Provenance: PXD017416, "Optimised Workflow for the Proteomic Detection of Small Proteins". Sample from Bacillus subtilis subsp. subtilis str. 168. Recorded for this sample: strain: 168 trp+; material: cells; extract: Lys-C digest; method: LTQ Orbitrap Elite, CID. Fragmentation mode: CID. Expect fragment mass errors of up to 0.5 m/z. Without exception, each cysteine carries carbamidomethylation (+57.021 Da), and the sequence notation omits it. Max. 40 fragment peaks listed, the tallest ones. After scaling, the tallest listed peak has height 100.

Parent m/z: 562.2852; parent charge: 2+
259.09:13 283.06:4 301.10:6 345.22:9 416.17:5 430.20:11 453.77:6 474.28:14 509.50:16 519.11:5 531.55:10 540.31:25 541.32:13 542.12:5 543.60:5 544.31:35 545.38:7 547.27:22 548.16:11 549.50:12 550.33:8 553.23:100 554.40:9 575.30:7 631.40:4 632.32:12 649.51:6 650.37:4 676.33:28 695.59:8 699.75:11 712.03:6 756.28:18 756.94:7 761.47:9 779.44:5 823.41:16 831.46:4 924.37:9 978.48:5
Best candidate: [Carbamyl]-GVTFTTEPTK
Match confidence: 85%
Also possible: none of these (confidence 15%)
PTMs: carbamylation on the N-terminus
Explained intensity: 44%
Bonds covered: 6 of 9
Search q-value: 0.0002
Protein: Uncharacterized protein YurT (yurT, O32161)
Position in protein: 96-105
Species: Bacillus subtilis
Observed mass: 1122.556 Da
Peak assignments: y3 (345.22), y4 (474.28), y5 (575.30), y6 (676.33), y7 (823.41), y8 (924.37), b3 (301.10), b7 (779.44), y8-H2O++ (453.77), b3-H2O (283.06), b4-H2O (430.20), b6-H2O (632.32), parent-H2O++ (553.23)